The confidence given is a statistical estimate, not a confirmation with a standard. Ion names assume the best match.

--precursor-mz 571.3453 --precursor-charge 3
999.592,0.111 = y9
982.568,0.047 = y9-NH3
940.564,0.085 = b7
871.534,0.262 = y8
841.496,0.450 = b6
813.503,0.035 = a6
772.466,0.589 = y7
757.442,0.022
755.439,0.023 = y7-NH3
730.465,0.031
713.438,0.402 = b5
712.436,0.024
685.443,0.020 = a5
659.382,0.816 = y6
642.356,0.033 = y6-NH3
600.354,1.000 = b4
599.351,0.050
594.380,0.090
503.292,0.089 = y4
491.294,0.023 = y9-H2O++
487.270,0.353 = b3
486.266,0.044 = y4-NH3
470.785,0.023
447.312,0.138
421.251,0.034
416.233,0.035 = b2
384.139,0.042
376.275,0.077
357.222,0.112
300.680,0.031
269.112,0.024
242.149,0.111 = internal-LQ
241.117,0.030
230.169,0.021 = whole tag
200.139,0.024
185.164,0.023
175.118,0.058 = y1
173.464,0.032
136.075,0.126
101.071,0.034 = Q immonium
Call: [+229.1629]-DAAILQVLGVNTIR [99%]
Mods: a TMT 6/10/11-plex tag on the N-terminus
Monoisotopic mass: 1711.0195 Da
Share of listed intensity explained: 83%
Bonds covered: 9 of 13
Protein: 1,3-beta-glucanosyltransferase (CTHT_0015980, G0S249)

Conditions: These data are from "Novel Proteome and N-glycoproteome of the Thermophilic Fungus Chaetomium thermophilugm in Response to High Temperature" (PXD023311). The sample analysed here came from Thermochaetoides thermophila. Conditions of this sample: strain: CGMCC 3.17990; material: mycelium; medium: CCM medium; time: 3 days growth; temperature: 30, 50 and 55 °C mixed in one TMT set; fraction: 8. Proteins were digested with trypsin. Measured on Q Exactive Plus (HCD).